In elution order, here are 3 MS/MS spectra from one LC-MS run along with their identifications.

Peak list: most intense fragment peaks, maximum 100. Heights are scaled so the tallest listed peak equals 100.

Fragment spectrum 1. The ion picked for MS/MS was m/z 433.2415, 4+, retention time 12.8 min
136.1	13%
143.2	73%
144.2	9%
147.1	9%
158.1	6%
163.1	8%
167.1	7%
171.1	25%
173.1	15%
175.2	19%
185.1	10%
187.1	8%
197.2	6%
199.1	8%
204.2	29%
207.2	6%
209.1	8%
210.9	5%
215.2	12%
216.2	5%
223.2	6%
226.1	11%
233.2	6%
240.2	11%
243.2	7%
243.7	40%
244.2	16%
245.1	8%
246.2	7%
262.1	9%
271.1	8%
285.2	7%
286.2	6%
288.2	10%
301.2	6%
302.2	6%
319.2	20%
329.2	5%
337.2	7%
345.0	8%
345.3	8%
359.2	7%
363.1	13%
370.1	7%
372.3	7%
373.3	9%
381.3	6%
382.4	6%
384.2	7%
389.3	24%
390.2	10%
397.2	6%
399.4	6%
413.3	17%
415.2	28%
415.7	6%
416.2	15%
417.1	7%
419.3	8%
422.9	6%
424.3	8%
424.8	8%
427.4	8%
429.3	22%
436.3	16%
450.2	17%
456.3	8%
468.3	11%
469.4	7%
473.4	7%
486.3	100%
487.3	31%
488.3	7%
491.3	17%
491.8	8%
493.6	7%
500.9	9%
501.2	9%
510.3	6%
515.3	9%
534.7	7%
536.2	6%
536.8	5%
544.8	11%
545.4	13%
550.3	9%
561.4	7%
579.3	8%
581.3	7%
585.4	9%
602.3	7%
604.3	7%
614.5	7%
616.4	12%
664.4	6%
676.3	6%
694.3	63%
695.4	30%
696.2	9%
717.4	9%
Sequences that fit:
1. KNETEKESGLKPTLR	99%
Theoretical neutral mass: 1728.9370 Da; Neutral mass: 1728.937 Da
Ions assigned: y4 (486.3) | y4^2+ (243.7) | y4 isotope (487.3) | y3 (389.3) | y1 (175.2) | y8^2+ (436.3) | a2 (215.2) | y4-18 (468.3) | b2-17 (226.1) | y2 (288.2) | y9^2+ (500.9) | b5 (602.3) | b2 (243.2) | b4 (473.4)

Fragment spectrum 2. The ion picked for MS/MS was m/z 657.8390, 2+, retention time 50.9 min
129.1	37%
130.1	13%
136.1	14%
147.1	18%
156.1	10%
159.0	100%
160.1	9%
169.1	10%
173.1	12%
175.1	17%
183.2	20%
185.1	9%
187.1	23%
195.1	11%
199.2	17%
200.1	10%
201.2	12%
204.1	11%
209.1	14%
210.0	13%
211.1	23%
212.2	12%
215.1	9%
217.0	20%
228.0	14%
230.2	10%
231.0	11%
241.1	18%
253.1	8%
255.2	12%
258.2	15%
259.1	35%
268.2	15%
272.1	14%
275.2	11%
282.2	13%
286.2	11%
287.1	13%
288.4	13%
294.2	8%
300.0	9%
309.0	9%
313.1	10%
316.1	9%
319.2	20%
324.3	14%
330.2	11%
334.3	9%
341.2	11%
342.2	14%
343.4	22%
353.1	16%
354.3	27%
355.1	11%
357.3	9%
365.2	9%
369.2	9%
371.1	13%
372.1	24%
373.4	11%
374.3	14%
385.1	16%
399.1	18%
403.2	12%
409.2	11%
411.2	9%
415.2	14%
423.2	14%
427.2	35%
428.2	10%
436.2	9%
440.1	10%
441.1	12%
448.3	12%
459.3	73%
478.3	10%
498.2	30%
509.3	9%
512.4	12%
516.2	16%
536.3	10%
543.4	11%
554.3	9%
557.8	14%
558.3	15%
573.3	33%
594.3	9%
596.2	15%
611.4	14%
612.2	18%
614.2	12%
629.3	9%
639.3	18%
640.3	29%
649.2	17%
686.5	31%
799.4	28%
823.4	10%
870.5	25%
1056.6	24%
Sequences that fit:
1. EEWALLNPSQK	98%
Theoretical neutral mass: 1313.6616 Da; Neutral mass: 1313.663 Da
Ions assigned: W immonium (159.0) | y4 (459.3) | y1-18 (129.1) | b3-18 (427.2) | b2 (259.1) | y5 (573.3) | y6 (686.5) | b4-18 (498.2) | y7 (799.4) | y8 (870.5) | y9 (1056.6) | y1 (147.1) | b2-18 (241.1) | b4 (516.2) | a2 (231.0) | y2 (275.2) | b3-18 isotope (428.2) | b5 (629.3)

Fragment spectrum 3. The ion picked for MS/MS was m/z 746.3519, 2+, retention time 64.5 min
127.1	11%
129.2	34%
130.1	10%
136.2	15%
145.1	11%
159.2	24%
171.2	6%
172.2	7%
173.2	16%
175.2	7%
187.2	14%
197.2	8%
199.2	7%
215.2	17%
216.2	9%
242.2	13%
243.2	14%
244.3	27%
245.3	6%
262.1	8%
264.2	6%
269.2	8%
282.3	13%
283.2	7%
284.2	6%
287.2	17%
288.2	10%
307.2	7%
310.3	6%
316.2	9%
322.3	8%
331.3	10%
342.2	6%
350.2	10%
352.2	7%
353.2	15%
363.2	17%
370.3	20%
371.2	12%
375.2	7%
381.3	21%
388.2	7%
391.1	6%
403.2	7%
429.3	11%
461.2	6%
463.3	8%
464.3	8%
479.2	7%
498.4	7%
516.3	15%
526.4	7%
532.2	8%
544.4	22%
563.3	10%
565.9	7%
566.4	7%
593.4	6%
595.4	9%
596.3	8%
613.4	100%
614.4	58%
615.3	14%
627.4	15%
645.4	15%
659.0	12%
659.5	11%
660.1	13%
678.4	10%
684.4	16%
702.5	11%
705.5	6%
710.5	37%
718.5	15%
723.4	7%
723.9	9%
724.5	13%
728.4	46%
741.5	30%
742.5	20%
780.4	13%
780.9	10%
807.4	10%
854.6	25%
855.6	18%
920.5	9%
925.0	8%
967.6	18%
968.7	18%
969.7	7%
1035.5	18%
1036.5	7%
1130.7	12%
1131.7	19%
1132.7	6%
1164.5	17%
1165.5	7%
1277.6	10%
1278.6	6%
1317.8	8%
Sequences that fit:
1. LTLEDLEDSWDR	90%
Theoretical neutral mass: 1490.6889 Da; Protein: Pre-mRNA-processing-splicing factor 8 (Prpf8, Q99PV0); Residues: 1403-1414; Neutral mass: 1490.689 Da
Ions assigned: W immonium (159.2) | a5 (544.4) | y8 (1035.5) | b2 (215.2) | y9 (1164.5) | a2 (187.2) | a4 (429.3) | y10 (1277.6) | y6 (807.4) | y4 (563.3) | y5 (678.4) | y7 (920.5) | b2-18 (197.2) | b11 (1317.8) | y1 (175.2) | y9 isotope (1165.5) | y8 isotope (1036.5) | b3-18 (310.3) | y10 isotope (1278.6)

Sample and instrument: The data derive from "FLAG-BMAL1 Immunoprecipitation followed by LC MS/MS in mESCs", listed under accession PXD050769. Origin (species): Mus musculus. Nuclear extracts; anti-FLAG IP on Protein G magnetic beads; on-bead reduction, alkylation, trypsin digestion; C18 desalting. nanoLC (50 cm C18, 60 min gradient) on Orbitrap Fusion Lumos, positive DDA, HCD with ion-trap MS2. The proteins were cleaved with trypsin. Method used for fragmentation: HCD. MS2 resolution: low (0.5 m/z tolerance).